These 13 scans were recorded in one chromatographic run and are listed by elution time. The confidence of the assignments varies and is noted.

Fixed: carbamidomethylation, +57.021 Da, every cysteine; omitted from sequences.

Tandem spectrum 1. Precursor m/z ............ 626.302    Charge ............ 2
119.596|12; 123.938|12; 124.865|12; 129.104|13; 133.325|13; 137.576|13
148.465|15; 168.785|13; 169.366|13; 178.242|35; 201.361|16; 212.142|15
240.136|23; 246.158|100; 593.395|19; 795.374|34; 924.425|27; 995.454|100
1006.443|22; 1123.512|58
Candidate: KQAEYEAADAR (90%)
Peak assignments: y9 (995.454), y2 (246.158), y10 (1123.512), y7 (795.374), y8 (924.425), b2-17 (240.136), b9 (1006.443)

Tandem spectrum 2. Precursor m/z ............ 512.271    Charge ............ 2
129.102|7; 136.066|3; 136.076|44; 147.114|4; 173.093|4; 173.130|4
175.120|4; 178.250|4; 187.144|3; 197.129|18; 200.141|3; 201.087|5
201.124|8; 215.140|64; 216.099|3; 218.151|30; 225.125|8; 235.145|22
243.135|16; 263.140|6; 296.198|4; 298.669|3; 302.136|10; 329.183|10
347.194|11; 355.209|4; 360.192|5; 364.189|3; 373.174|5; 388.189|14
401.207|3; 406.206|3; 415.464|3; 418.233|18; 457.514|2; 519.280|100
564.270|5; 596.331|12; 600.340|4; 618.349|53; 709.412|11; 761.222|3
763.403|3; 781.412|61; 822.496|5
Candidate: ELYVTAEAK (99%)
Peak assignments: y5 (519.280), a2 (215.140), y7 (781.412), y6 (618.349), imm Y (136.076), y2 (218.151), internal YV-28 (235.145), y4 (418.233), b2 (243.135), b3-18 (388.189), y3 (347.194), y3-18 (329.183), internal TAE (302.136), y2-17 (201.124), b2-18 (225.125), y1-18 (129.102), internal YV (263.140), internal TAEA (373.174), internal AE (201.087), y1 (147.114), internal TA (173.093), y6-18 (600.340), y4-17 (401.207), internal YVT (364.189), y7-18 (763.403), y2-18 (200.141)

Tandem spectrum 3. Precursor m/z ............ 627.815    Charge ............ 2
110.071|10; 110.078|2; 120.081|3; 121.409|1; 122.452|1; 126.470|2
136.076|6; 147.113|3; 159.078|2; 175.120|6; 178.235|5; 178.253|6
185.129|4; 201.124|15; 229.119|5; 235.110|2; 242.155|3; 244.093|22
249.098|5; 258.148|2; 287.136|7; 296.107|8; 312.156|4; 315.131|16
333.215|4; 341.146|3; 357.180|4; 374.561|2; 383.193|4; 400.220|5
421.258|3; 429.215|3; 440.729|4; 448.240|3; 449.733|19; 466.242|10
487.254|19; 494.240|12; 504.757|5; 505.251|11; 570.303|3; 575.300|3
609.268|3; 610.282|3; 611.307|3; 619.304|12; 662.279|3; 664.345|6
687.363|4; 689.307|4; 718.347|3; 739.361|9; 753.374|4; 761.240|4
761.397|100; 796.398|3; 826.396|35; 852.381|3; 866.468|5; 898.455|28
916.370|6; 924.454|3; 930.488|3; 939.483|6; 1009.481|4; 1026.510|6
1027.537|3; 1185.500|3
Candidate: DLQHPNEFVR (99%)
Peak assignments: y6 (761.397), y7 (898.455), y7^2+ (449.733), a2 (201.124), parent-17^2+ (619.304), b4 (494.240), y8-17^2+ (505.251), imm H (110.071), a4 (466.242), y8 (1026.510), y1 (175.120), y5 (664.345), y8-18^2+ (504.757), b2 (229.119), b3 (357.180), y8-17 (1009.481), y7-18^2+ (440.729), internal PNE (341.146), imm F (120.081), y3 (421.258), y9^2+ (570.303)
Further peaks fit a co-eluting peptide: AGDAISGAYDSVK (2+, m/z 627.30): y1 (147.113), b3 (244.093), b4 (315.131), y3 (333.215), y4 (448.240), y5 (611.307), y7 (739.361), y8 (826.396), y9 (939.483)

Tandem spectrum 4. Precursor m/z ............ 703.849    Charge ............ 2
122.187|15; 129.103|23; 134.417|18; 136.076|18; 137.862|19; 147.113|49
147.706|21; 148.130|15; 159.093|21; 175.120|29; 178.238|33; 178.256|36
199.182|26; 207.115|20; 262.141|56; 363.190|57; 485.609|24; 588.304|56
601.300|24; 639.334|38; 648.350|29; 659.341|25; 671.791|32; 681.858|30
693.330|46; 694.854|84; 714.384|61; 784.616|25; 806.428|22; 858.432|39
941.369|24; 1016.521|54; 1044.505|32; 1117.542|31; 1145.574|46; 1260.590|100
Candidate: ERDSLISGWTDK (99%)
Peak assignments: b11 (1260.590), parent-18^2+ (694.854), b6 (714.384), y3 (363.190), y2 (262.141), a9 (1016.521), y1 (147.113), y6 (693.330), b10 (1145.574), b8 (858.432), y11^2+ (639.334), b9 (1044.505), b5 (601.300), y1-18 (129.103), imm W (159.093)

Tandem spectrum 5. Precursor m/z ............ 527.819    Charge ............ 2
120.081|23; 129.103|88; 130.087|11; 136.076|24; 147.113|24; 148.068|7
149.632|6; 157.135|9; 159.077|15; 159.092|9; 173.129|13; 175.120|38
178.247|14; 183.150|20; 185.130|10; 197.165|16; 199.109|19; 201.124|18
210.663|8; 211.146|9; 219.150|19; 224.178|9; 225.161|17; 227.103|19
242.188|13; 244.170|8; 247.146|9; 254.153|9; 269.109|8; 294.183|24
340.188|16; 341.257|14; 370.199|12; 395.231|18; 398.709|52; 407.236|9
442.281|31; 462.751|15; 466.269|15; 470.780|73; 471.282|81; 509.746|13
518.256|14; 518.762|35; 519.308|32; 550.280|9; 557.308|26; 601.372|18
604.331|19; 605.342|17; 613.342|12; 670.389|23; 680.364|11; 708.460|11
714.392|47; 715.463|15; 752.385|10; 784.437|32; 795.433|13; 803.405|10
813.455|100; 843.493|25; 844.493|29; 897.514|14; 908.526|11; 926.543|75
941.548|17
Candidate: KLVTFATFK (99%)
Peak assignments: y7 (813.455), y1-18 (129.103), y8 (926.543), y6 (714.392), parent-17^2+ (519.308), y2 (294.183), y1 (147.113), imm F (120.081), y3 (395.231), b2-17 (225.161), y4 (466.269), b3 (341.257), b2 (242.188), y5 (613.342), y1-17 (130.087), b8 (908.526), y7^2+ (407.236), b2-18 (224.178)

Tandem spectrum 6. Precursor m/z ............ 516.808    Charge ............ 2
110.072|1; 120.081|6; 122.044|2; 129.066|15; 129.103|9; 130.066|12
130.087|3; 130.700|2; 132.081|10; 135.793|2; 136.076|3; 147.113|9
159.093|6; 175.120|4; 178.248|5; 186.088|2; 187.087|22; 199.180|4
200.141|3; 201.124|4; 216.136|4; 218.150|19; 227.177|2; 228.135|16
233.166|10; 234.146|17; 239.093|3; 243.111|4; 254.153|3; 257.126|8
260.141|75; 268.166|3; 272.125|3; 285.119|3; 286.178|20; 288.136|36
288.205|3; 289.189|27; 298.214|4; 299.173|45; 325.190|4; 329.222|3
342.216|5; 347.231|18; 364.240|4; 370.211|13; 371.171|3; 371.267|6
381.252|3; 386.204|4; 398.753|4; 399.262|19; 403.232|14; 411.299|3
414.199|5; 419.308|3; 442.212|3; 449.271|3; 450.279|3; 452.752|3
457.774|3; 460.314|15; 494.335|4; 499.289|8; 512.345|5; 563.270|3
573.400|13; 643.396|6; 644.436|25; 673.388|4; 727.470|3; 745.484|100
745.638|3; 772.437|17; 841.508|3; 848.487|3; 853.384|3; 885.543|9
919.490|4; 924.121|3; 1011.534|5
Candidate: TWTALLLSK (99%)
Peak assignments: y7 (745.484), a2 (260.141), b2 (288.136), y6 (644.436), internal TAL (286.178), internal TALL (399.262), y3 (347.231), y2 (234.146), y4 (460.314), y5 (573.400), y1-18 (129.103), y1 (147.113), imm W (159.093), y7-18^2+ (364.240), y2-18 (216.136), internal ALL (298.214), internal LL-28 (199.180), internal LS (201.124), y7-18 (727.470), internal ALLL (411.299), internal TAL-18 (268.166), b3-18 (371.171), y1-17 (130.087), y8-17^2+ (457.774), b4-18 (442.212), y3-18 (329.222), internal LL (227.177)

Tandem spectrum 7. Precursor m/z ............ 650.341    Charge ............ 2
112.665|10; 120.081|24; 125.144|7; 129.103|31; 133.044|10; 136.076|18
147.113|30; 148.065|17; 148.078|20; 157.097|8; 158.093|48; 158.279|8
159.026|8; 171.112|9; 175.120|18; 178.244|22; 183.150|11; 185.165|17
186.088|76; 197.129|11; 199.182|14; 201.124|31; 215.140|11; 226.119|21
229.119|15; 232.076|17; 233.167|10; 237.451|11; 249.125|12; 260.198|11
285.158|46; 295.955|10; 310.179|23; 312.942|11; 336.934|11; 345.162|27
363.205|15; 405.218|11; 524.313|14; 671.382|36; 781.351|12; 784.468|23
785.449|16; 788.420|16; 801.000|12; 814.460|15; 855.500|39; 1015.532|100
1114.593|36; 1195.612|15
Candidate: NAVCAIFTIYK (99%)
Peak assignments: y8 (1015.532), b2 (186.088), a2 (158.093), b3 (285.158), y7 (855.500), y5 (671.382), y9 (1114.593), y1-18 (129.103), y1 (147.113), internal CAI (345.162), imm F (120.081), y6 (784.468), y2 (310.179), imm Y (136.076), internal CA (232.076), y4 (524.313), internal FT (249.125), internal TI-18 (197.129), internal TI (215.140), imm C(cam) (133.044), internal AV (171.112)

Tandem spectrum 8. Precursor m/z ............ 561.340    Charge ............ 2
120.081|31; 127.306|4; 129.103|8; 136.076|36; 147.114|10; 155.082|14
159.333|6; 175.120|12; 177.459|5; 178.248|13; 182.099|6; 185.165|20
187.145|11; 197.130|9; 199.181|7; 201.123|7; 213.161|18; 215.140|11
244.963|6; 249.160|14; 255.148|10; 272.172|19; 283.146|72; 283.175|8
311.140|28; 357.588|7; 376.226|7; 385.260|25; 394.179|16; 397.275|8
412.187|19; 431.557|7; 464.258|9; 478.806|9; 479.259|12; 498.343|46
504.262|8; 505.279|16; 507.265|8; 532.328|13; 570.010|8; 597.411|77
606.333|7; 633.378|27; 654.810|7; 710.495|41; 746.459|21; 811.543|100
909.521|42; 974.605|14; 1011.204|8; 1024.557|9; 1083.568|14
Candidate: FYTLVLLPR (99%)
Peak assignments: y7 (811.543), y5 (597.411), a2 (283.146), y4 (498.343), y6 (710.495), imm Y (136.076), imm F (120.081), b2 (311.140), y3 (385.260), internal LV-28 (185.165), b3 (412.187), y2 (272.172), internal LV (213.161), b3-18 (394.179), y8 (974.605), y1 (175.120), internal TL (215.140), internal TL-28 (187.145), y2-17 (255.148), y8-18^2+ (478.806), internal TL-18 (197.130), b4-18 (507.265), y7-18^2+ (397.275), b5-18 (606.333)

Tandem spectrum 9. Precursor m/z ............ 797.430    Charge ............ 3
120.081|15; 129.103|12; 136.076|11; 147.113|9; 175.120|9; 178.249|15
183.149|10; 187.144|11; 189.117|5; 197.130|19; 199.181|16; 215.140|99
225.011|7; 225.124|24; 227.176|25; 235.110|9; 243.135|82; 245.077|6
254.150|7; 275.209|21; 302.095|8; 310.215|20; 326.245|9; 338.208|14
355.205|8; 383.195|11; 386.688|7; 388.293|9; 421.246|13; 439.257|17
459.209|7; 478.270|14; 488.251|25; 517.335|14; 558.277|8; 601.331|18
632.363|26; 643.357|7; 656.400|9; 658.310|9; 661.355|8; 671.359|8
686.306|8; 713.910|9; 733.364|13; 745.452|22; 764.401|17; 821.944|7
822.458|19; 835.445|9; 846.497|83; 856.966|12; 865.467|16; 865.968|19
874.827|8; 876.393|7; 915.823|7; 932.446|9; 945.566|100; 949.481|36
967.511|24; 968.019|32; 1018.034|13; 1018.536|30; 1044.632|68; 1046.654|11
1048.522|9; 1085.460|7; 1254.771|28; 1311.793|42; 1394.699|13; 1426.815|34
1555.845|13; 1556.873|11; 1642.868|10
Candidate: ELLTGFSSEDGPIVVTIDEIKK (99%)
Peak assignments: y8 (945.566), a2 (215.140), y7 (846.497), b2 (243.135), y9 (1044.632), y12 (1311.793), y13 (1426.815), y18^2+ iso1 (968.019), y19^2+ iso1 (1018.536), y11 (1254.771), y5 (632.363), internal LL (227.176), y18^2+ (967.511), b2-18 (225.124), y6 (745.452), y2 (275.209), internal PIV (310.215), y16^2+ iso1 (865.968), b4-18 (439.257), y16^2+ (865.467), internal LL-28 (199.181), imm F (120.081), b3-18 (338.208), y4 (517.335), y19^2+ (1018.034), y14 (1555.845), y1-18 (129.103), internal DGPI (383.195), y3 (388.293), y12^2+ (656.400), y1 (147.113), y13^2+ (713.910), internal FS (235.110), b6 (661.355), y15^2+ (821.944), internal TIDE (459.209), internal ED (245.077)

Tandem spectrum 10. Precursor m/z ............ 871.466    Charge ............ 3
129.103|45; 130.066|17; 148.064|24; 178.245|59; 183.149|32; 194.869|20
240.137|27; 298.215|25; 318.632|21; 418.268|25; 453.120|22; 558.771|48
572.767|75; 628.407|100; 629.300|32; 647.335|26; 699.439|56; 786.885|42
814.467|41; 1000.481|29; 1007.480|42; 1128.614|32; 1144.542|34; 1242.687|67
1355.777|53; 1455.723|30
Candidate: KEVYASVDDHLLSDLLDAPIGLTK (90%)
Peak assignments: y6 (628.407), b10^2+ (572.767), y12 (1242.687), y7 (699.439), y13 (1355.777), y1-18 (129.103), b14^2+ (786.885), b9 (1007.480), y8 (814.467), b10 (1144.542), b11^2+ (629.300), b2-18 (240.137), y4 (418.268)

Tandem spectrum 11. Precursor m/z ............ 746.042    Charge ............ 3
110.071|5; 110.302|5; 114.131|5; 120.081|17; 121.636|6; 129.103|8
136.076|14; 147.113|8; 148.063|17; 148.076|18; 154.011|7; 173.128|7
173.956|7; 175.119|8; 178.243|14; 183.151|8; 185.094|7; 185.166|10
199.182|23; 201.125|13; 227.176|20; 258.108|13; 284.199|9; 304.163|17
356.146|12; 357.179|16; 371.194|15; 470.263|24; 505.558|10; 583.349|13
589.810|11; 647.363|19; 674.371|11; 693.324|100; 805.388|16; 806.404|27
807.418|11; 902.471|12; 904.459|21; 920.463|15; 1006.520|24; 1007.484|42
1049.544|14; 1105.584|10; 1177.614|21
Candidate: IIDAAVLFGDDVSNLPYEER (90%)
Peak assignments: y5 (693.324), y8 (1007.484), y6 (806.404), a2 (199.182), b2 (227.176), y2 (304.163), imm F (120.081), internal DAAV (357.179), y7 (920.463), internal IDAA (371.194), imm Y (136.076), internal DAA (258.108), b6 (583.349), internal AVL (284.199), y1 (175.119)

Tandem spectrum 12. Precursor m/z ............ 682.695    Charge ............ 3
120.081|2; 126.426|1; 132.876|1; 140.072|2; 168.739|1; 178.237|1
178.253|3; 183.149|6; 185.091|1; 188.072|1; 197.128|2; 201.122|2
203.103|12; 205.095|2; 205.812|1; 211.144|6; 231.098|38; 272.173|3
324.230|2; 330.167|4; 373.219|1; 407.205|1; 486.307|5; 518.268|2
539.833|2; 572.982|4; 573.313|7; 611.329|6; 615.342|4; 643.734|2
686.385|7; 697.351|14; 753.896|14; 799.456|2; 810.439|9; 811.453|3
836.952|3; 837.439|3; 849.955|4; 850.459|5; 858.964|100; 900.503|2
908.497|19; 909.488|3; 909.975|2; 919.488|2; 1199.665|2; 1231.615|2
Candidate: ETVGFKGTVRFAPIACHR (60%)
Peak assignments: y15^2+ (858.964), b2 (231.098), y16^2+ (908.497), a2 (203.103), internal PI (211.144), internal PI-28 (183.149), y15-18^2+ iso1 (850.459), b3 (330.167), y15-18^2+ (849.955), imm F (120.081), b9 (919.488), internal TV (201.122)

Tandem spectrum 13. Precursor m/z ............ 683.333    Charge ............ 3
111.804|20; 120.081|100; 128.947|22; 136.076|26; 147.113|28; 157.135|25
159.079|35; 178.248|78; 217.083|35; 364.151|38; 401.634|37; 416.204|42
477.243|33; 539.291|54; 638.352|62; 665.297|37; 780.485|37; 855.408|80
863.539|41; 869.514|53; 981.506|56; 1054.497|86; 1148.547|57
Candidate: TDFLSEQFVDDIVSSFAK (90%)
Peak assignments: imm F (120.081), y6 (638.352), y9 (981.506), y5 (539.291), b3 (364.151), b2 (217.083), b4 (477.243), y1 (147.113)

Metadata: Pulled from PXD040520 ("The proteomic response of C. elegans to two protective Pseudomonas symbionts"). This sample is of Caenorhabditis elegans origin. Peptides were generated by digestion with trypsin. Measured on Orbitrap Fusion Lumos (HCD).